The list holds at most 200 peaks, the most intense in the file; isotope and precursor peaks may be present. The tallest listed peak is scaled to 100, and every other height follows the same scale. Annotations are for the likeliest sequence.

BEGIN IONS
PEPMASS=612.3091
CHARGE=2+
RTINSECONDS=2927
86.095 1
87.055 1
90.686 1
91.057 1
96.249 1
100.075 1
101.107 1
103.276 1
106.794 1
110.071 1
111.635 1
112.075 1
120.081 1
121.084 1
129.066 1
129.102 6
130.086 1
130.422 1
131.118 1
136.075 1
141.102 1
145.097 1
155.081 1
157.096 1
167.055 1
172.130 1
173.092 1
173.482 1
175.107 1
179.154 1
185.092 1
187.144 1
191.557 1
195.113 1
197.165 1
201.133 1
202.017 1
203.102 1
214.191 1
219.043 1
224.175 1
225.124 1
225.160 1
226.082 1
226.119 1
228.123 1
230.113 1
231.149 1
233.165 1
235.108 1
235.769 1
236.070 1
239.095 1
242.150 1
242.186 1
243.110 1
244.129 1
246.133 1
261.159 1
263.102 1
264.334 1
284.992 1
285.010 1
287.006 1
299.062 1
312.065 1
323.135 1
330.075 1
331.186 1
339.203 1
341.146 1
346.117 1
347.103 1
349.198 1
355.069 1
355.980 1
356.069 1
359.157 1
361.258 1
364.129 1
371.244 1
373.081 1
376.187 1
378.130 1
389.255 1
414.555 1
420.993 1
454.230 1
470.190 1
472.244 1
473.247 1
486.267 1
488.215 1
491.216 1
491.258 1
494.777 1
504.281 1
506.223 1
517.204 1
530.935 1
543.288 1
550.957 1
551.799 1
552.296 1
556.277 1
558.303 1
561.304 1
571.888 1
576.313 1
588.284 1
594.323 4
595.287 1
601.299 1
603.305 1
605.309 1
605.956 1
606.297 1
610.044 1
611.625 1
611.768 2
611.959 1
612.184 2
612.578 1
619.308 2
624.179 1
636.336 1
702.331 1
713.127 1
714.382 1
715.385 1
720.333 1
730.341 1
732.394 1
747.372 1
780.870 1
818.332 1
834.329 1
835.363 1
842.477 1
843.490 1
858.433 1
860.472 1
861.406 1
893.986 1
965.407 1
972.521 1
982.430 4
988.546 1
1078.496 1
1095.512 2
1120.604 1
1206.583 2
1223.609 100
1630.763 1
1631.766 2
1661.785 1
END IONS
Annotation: imm(L/I) at 86.095; imm(N) at 87.055; a1 at 101.107; imm(F) at 120.081; imm(F)+i at 121.084; a2 at 214.191; y2-17 at 219.043; b2-18 at 224.175; b2-17 at 225.160; y2 at 236.070; b2 at 242.186; y3-18 at 346.117; y3-17 at 347.103; a3 at 361.258; y3 at 364.129; b3-18 at 371.244; b3 at 389.255; b4-18 at 486.267; b8(2+) at 494.777; b4 at 504.281; b9-17(2+) at 543.288; b9(2+) at 551.799; y5-17 at 588.284; b5-18 at 601.299; p-18(2+) at 603.305; y5 at 605.309; b5 at 619.308; y6-18 at 702.331; y6 at 720.333; y7-17 at 818.332; y7 at 835.363; b7-18 at 842.477; b7 at 860.472; y8-17 at 965.407; y8 at 982.430; b8 at 988.546; y9-17 at 1078.496; y9 at 1095.512; p at 1223.609
Peptide call: KLFDDKLQNC
Estimated probability: 90%
Not ruled out: none close
Molecular formula: C53H86N14O17S; Calculated monoisotopic mass: 1222.6016 Da; Mass error: +1.7 ppm; Explained intensity: 71%; From protein: Oxysterol-binding protein-related protein 9 (OSBPL9, Q96SU4); Position in protein: 138-147; Taxon: Homo sapiens

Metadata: Sample source (organism): Homo sapiens. The sample: run type: fraction series; strain: SK-N-MC expressing HLA-A*02:01; material: cells; health: Ewing sarcoma; treatment: untreated; extract: HLA class I peptides (bb7.2 immunoprecipitation); fraction: 8. The peptides under study were measured in the absence of a protease digestion step. The instrument was Orbitrap Fusion.